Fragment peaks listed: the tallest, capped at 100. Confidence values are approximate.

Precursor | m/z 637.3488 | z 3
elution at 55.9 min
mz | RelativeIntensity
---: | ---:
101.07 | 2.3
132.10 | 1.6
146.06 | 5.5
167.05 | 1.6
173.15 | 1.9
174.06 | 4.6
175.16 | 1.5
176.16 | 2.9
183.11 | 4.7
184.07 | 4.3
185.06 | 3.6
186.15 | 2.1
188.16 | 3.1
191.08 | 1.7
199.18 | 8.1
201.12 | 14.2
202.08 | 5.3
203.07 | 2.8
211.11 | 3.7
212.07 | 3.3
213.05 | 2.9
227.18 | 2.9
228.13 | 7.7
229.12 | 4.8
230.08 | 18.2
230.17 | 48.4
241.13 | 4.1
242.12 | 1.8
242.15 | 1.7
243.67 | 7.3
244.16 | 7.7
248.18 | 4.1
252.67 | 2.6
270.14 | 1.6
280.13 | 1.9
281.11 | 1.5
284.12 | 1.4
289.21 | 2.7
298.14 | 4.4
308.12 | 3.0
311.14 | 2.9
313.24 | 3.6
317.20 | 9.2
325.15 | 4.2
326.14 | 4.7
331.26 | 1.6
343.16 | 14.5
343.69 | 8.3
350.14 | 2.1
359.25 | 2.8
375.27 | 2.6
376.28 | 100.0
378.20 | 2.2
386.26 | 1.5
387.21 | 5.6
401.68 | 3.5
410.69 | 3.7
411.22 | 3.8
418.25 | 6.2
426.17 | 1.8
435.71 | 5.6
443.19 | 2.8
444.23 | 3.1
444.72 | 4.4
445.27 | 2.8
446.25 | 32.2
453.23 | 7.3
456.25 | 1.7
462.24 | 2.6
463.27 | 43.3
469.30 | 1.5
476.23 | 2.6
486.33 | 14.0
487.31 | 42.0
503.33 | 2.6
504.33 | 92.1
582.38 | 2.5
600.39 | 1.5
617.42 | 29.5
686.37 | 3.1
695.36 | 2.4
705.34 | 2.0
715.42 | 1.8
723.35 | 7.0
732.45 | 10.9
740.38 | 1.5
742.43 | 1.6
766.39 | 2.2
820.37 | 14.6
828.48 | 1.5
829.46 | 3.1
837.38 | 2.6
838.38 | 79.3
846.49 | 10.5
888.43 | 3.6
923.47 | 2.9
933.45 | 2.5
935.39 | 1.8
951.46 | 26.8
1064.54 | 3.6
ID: [+229.1629]-SEW[+3.9949]SDLLNDLQK[+229.1629]
Certainty: strong
PTMs: a TMT 6/10/11-plex tag on the N-terminus, oxidation to kynurenine on W3 and a TMT 6/10/11-plex tag on K12; Mass error: +2.5 ppm; Bond coverage: 10 of 11; Protein: ATP-dependent 6-phosphofructokinase, muscle type (Pfkm, P47857); Position in protein: 130-141; Organism: Mus musculus; Order not shown by the fragments: W3-S4
Ion assignments:
| m/z | ion |
|---|---|
| 101.07 | Q immonium |
| 185.06 | internal SD-H2O |
| 199.18 | internal LL-CO |
| 201.12 | internal DL-CO |
| 202.08 | internal ND-CO |
| 203.07 | internal SD |
| 227.18 | internal LL |
| 228.13 | internal LN |
| 229.12 | internal DL |
| 230.08 | internal ND |
| 230.17 | cleaved tag |
| 242.15 | internal LQ |
| 244.16 | y2-NH3++ |
| 252.67 | y2++ |
| 289.21 | a1+ |
| 317.20 | b1+ |
| 343.16 | internal LND |
| 359.25 | y1-NH3+ |
| 376.28 | y1+ |
| 418.25 | a2+ |
| 446.25 | b2+ |
| 456.25 | internal DLLN |
| 486.33 | y2-H2O+ |
| 487.31 | y2-NH3+ |
| 504.33 | y2+ |
| 600.39 | y3-NH3+ |
| 617.42 | y3+ |
| 695.36 | a4+ |
| 705.34 | b4-H2O+ |
| 715.42 | y4-NH3+ |
| 723.35 | b4+ |
| 732.45 | y4+ |
| 820.37 | b5-H2O+ |
| 828.48 | y5-H2O+ |
| 829.46 | y5-NH3+ |
| 838.38 | b5+ |
| 846.49 | y5+ |
| 923.47 | a6+ |
| 933.45 | b6-H2O+ |
| 951.46 | b6+ |
| 1064.54 | b7+ |

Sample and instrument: Taxonomy: Mus musculus. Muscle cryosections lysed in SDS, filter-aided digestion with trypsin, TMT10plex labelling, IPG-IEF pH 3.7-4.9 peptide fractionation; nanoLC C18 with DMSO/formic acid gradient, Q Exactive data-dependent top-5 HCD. Sample conditions: strain: C57BL/6 background; material: tibialis anterior muscle; health: mixed: healthy and Duchenne muscular dystrophy models; multiplexed genotypes: wild type, mdx, mdx52 (3 mice each); fraction: IEF fraction 18. Digestion of the proteins employed trypsin. Measured on Q Exactive (HCD).